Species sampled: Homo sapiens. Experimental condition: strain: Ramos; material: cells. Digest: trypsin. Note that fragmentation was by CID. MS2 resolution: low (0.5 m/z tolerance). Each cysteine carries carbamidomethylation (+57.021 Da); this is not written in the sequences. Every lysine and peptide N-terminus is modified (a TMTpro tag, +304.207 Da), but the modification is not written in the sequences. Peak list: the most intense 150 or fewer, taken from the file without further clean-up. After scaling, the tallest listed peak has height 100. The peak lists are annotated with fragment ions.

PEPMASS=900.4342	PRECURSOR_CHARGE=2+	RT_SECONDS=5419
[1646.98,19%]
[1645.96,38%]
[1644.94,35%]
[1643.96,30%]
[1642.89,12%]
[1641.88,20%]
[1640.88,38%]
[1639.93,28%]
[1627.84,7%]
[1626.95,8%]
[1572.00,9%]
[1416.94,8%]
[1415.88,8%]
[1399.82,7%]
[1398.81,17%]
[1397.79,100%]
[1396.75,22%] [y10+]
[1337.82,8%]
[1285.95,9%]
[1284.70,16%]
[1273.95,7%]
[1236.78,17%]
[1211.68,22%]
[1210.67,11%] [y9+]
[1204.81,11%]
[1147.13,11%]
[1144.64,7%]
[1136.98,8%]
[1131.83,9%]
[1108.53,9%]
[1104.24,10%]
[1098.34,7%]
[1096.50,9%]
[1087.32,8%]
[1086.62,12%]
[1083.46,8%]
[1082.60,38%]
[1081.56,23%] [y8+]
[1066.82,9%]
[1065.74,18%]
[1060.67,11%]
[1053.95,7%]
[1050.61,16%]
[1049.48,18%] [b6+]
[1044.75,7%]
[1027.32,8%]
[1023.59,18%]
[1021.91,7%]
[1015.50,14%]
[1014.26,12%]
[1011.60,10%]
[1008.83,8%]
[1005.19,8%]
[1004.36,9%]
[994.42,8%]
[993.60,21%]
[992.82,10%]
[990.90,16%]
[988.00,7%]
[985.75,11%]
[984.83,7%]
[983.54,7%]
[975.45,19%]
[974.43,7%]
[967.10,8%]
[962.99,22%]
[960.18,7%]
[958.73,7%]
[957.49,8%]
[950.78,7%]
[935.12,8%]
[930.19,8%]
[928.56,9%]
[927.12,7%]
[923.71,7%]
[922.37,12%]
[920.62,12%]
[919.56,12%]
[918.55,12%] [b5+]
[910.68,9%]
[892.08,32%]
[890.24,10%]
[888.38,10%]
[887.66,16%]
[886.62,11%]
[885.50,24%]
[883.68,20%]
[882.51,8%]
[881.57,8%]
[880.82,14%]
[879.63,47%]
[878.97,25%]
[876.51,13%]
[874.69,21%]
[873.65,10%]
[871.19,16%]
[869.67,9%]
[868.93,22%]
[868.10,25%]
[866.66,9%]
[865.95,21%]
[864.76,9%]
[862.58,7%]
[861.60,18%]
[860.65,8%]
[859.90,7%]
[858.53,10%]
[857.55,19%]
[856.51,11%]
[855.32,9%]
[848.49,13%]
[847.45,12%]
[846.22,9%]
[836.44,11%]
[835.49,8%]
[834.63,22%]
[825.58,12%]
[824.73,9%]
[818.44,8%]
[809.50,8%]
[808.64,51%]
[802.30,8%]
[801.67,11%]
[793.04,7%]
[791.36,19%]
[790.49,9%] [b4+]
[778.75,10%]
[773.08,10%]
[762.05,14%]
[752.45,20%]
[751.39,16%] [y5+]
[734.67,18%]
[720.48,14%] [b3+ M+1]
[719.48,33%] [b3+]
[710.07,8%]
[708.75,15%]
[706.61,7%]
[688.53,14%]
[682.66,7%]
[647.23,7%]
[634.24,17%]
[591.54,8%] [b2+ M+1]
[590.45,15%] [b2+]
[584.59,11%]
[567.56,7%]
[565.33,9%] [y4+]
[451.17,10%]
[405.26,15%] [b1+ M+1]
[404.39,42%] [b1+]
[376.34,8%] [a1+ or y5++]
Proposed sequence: VWEAQMWTCER
Posterior probability: 0.90
PTMs: only the fixed ones
Mass error: +4.6 ppm
Intensity explained: 12%
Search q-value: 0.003
Source protein: Aladin (AAAS, Q9NRG9)
Taxon: Homo sapiens
Measured neutral mass: 1798.854 Da